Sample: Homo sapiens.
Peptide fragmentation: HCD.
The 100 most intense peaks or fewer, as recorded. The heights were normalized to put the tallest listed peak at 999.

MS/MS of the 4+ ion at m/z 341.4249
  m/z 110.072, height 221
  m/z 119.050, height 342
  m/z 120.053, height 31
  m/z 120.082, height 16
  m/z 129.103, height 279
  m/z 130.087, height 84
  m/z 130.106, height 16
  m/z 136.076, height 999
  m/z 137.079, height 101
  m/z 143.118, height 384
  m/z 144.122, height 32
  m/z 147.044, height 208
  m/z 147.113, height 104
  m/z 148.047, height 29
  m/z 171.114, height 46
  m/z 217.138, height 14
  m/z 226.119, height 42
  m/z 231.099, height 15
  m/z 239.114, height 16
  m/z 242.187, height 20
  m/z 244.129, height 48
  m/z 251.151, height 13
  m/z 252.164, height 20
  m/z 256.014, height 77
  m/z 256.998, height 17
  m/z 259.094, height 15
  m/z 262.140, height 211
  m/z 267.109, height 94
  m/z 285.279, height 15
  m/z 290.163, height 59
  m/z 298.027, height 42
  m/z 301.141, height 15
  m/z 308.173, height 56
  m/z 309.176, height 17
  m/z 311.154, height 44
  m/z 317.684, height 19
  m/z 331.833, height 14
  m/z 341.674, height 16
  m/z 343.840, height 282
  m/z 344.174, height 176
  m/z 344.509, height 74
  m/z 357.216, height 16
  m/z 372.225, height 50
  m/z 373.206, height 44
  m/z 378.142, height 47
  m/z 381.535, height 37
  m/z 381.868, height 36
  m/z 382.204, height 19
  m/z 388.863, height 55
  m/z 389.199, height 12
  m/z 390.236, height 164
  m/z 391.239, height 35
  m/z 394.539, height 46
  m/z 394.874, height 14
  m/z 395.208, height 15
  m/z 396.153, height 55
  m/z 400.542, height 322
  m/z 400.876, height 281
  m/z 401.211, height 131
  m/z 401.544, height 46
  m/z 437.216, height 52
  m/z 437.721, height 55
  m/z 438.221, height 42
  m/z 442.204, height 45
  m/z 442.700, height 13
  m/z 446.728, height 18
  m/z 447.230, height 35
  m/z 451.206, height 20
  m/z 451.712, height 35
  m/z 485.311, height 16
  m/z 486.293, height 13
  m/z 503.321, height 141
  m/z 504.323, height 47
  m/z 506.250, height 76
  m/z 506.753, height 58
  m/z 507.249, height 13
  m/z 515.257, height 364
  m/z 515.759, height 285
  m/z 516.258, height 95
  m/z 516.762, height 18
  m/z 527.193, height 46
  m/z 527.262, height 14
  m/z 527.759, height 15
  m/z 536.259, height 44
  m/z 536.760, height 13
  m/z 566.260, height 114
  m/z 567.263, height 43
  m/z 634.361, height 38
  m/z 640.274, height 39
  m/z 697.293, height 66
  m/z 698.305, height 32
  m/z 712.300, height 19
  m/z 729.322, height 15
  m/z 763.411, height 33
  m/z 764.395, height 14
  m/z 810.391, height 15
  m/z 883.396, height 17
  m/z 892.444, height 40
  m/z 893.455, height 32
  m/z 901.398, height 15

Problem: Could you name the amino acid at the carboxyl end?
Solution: Residue: lysine (K).

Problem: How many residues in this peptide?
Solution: Number of residues: 11.

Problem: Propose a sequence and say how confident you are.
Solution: YGIHEEMLKDK
Confidence in the match: 99%

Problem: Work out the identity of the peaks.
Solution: 110.072 imm H, 129.103 y1-H2O, 130.087 y1-NH3, 130.106 y1-H2O iso1, 136.076 imm Y, 137.079 imm Y iso1, 143.118 internal GI-CO, 144.122 internal GI-CO iso1, 147.113 y1, 171.114 internal GI, 231.099 internal EE-CO, 239.114 internal HE-CO, 242.187 internal LK, 244.129 y2-H2O, 251.151 internal IH, 252.164 y4++, 259.094 internal EE, 262.140 y2, 267.109 internal HE, 308.173 internal GIH, 309.176 internal GIH iso1, 317.684 y5++, 343.840 y8+++, 344.174 y8+++ iso1, 344.509 y8+++ iso2, 357.216 internal LKD, 372.225 y3-H2O, 373.206 y3-NH3, 378.142 internal HEE-H2O, 381.535 y9+++, 381.868 y9+++ iso1, 382.204 y9+++ iso2, 390.236 y3, 391.239 y3 iso1, 396.153 internal HEE, 400.542 y10+++, 400.876 y10+++ iso1, 401.211 y10+++ iso2, 401.544 y10+++ iso3, 437.216 internal GIHE, 437.721 y7-H2O++, 438.221 y7-H2O++ iso1, 446.728 y7++, 485.311 y4-H2O, 486.293 y4-NH3, 503.321 y4, 504.323 y4 iso1, 506.250 y8-H2O++, 506.753 y8-H2O++ iso1, 515.257 y8++, 515.759 y8++ iso1, 516.258 y8++ iso2, 516.762 y8++ iso3, 527.193 internal HEEM, 634.361 y5, 729.322 b6, 763.411 y6, 892.444 y7, 893.455 y7 iso1

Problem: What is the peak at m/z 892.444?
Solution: Ion: y7. m/z: 892.444. Corresponds to the last 7 residues (EEMLKDK), charge 1+.